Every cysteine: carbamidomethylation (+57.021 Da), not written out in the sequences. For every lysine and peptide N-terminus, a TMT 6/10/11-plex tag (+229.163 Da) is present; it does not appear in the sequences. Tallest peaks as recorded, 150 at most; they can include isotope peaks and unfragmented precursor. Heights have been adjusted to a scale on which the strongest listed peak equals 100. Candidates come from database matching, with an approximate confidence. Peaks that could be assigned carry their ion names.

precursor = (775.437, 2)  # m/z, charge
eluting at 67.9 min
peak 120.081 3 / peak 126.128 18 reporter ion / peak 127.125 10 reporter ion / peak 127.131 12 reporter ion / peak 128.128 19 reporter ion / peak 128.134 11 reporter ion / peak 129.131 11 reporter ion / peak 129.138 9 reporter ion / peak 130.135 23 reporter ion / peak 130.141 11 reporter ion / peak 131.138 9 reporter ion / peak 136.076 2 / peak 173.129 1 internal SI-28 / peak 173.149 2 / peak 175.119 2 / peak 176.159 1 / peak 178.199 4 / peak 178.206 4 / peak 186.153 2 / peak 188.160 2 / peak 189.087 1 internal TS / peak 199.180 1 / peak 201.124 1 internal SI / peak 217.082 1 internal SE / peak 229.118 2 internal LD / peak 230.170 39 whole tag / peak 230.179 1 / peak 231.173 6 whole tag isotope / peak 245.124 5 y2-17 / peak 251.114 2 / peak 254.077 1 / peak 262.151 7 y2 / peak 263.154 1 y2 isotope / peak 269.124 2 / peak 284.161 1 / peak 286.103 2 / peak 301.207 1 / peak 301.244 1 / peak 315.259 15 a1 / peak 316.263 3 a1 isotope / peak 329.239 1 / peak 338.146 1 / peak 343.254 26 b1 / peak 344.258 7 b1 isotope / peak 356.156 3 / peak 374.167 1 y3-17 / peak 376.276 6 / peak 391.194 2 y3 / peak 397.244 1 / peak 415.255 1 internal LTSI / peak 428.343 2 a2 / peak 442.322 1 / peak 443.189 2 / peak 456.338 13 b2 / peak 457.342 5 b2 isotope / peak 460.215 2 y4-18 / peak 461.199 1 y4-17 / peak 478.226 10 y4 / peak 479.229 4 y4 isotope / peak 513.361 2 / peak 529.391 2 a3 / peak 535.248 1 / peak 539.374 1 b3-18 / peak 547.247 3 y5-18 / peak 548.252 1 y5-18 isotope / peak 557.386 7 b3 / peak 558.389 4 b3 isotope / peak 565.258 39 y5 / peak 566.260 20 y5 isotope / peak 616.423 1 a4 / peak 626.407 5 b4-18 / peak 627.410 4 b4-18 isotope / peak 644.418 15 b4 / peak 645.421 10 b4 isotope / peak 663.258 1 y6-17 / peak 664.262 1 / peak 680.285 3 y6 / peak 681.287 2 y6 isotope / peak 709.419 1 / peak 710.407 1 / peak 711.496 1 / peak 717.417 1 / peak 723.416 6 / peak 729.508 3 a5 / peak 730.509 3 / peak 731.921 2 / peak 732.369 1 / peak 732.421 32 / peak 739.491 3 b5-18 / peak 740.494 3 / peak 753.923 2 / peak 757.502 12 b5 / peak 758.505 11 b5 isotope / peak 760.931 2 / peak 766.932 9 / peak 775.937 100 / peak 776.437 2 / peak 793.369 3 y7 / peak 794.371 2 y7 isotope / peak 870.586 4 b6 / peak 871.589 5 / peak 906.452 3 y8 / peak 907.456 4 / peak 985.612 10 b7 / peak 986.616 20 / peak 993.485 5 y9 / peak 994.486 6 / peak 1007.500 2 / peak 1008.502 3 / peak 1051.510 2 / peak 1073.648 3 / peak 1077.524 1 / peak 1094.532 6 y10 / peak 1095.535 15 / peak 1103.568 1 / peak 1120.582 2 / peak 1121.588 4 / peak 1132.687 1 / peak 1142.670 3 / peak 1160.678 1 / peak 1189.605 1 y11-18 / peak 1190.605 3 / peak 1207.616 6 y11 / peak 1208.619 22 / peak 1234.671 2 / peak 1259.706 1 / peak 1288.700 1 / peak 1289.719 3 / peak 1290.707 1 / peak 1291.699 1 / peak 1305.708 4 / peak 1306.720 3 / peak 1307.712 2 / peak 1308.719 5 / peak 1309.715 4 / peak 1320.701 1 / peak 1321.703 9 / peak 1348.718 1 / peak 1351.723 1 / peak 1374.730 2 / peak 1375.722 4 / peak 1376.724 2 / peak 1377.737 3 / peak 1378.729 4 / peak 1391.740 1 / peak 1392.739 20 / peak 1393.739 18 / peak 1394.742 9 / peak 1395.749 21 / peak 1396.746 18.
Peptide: LLTSILDSSERS
Conf.: very strong, 99%
Modified residues: only the fixed ones
Molecular formula: C63[13C]4H117N16[15N]O24
Calculated monoisotopic mass: 1548.8562 Da
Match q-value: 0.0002
From protein: Kynureninase (Kynu, Q9CXF0)
Organism: Mus musculus
Residues whose order the peaks leave open: R11-S12

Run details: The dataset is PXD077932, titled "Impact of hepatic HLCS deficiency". The sample under study is from Mus musculus. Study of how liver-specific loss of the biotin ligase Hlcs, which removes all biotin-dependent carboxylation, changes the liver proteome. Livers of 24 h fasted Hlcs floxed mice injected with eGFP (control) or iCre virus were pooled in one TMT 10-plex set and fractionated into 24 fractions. The sample: run type: fraction series; material: liver; genotype: Hlcs floxed; time: 24 h fasted; tmt mix: eGFP-injected control and iCre-injected Hlcs liver knockout; fraction: 11. Proteins were cut into peptides with trypsin. Measured on Orbitrap Fusion Lumos (HCD).